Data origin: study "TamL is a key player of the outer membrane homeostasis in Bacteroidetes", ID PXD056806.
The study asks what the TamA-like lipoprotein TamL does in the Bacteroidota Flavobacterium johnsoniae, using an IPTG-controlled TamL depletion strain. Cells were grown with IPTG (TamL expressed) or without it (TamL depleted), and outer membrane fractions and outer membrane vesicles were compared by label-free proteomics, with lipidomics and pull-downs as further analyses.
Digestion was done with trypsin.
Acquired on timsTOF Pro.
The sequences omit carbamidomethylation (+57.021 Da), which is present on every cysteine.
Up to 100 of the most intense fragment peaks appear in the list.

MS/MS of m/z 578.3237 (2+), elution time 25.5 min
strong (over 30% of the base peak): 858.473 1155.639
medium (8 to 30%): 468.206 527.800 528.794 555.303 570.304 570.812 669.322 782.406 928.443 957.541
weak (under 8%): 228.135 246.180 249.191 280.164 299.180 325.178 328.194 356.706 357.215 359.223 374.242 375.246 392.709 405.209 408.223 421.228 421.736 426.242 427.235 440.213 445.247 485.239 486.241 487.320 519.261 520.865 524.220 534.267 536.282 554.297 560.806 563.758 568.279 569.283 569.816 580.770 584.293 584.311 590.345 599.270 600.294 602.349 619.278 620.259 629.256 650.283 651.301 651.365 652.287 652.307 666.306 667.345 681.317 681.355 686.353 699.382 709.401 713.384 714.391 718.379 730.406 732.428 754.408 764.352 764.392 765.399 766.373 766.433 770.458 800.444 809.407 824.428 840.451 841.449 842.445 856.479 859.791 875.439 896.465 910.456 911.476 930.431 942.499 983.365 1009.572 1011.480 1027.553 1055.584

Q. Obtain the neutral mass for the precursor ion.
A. 1154.633 Da, found by subtracting 1.00728 from the m/z and multiplying the difference by 2.

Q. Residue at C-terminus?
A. It is lysine (K).

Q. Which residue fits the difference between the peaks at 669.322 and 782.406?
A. The match is leucine or isoleucine (L/I): gap 113.084, residue mass 113.084.

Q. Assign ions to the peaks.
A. y2 (246.180); y3 (374.242); y4 (487.320); y5 (602.349); y6 (730.406); y7 (858.473); y8 (957.541); y9^2 (527.800); b4 (426.242); b5 (554.297); b6 (669.322); b7 (782.406); b8 (910.456); y3-NH3 (357.215); y6-NH3 (713.384); y6-H2O^2 (356.706); y7-H2O (840.451); y7-NH3 (841.449); y7-NH3^2 (421.228); b3-H2O (280.164); b4-H2O (408.223); b5-H2O (536.282); b6-H2O (651.301); b6-NH3 (652.287); b7-H2O (764.392); a7 (754.408); parent-NH3^2 (569.816); parent (1155.639); int. QQDI (485.239); int. PVQQDI (681.355)

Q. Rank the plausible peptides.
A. TPVQQDIQVK
Est. probability: 99%